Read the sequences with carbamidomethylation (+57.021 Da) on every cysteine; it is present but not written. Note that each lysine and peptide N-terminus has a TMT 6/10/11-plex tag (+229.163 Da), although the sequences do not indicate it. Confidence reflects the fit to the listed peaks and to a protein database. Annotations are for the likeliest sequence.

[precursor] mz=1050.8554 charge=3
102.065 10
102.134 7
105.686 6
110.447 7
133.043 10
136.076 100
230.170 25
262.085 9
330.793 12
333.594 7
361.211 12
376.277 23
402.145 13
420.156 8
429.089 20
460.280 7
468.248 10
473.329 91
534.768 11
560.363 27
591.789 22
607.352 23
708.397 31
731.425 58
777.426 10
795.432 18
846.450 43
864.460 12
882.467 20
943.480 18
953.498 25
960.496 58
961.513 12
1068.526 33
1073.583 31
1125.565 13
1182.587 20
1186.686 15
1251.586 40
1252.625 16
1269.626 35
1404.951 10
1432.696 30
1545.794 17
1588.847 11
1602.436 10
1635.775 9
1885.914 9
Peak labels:
Imm-Y 136.076
tag ion 230.170
y1 376.277
y9++ 534.768
y11++ 591.789
y5 708.397
y6-H2O 777.426
y6 795.432
y9 1068.526
y10 1125.565
y11 1182.587
Match: KPGDGDSFYSDFPPGGSADSASSSK
Reliability: 0.90
Precursor error: +1.5 ppm; Explained intensity: 29%; Cleavages seen: 6 of 24; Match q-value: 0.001; Observed mass: 3149.544 Da; Residues whose order the peaks leave open: K1-P14, S17-D19, A21-S24

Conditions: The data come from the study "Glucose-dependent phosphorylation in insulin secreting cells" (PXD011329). Material from Rattus norvegicus was analysed. The sample: strain: INS-1E; material: cell lysate; medium: Krebs-Ringer bicarbonate HEPES buffer; multiplexed conditions: high glucose 16.7 mM and low glucose 2.5 mM at 5, 30 and 60 min. The digesting enzyme was trypsin. The measurements were made on LTQ Orbitrap Elite.